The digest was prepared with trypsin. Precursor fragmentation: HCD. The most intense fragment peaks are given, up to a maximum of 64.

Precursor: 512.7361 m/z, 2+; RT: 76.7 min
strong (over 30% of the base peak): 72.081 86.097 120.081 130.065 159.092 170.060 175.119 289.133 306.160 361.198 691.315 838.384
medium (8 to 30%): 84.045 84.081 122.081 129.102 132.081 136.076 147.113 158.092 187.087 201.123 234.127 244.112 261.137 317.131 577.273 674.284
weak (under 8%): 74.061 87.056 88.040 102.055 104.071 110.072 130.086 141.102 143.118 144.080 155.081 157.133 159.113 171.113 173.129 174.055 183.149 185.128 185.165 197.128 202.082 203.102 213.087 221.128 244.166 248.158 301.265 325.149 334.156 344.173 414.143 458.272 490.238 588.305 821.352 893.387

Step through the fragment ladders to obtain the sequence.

For precursor m/z 512.7361 and charge 2+: neutral mass 1023.458 Da.

y series read C-terminus first; origin at water plus a proton (19.018):
y1 175.119: +156.101 = R
y2 361.198: +186.079 = W
y3 490.238: +129.040 = E
y4 577.273: +87.035 = S
y5 691.315: +114.042 = N
y6 838.384: +147.069 = F
Gap between the last y ion and the whole peptide (MH+): 186.08 = W

Sequence matched: WFNSEWR (theoretical mass 1023.456 Da).

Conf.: 99%
Peak identities:
immonium W: 159.092
y5: 691.315
immonium F: 120.081
y2: 361.198
y6: 838.384
y1: 175.119
a2: 306.160
y4: 577.273
y5-NH3: 674.284
y1-NH3: 158.092
immonium E-H2O: 84.045
immonium N: 87.056
immonium E: 102.055
y2-NH3: 344.173
y6-NH3: 821.352
y3: 490.238
NS internal: 202.082
b2: 334.156